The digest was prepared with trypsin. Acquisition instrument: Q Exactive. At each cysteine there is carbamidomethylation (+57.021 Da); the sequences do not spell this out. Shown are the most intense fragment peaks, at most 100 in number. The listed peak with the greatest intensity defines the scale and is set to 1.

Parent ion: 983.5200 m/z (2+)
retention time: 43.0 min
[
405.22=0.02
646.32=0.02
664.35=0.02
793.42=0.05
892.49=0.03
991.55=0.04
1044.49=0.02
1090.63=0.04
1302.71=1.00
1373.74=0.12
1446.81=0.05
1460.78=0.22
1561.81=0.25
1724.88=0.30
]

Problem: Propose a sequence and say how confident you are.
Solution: LQYTSAPDVVVLFEAASR
Confidence: secure

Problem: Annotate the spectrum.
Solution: y12+ at 1302.71 | y16+ at 1724.88 | y15+ at 1561.81 | y14+ at 1460.78 | y13+ at 1373.74 | y7+ at 793.42 | y9+ at 991.55 | y10+ at 1090.63 | y8+ at 892.49 | b6-H2O+ at 646.32

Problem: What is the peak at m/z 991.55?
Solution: Peak at m/z 991.55, assigned y9+: the last 9 residues (VVLFEAASR), charge 1+.

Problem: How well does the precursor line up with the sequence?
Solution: Theoretical m/z = 983.5176, thus error = +2.4 ppm.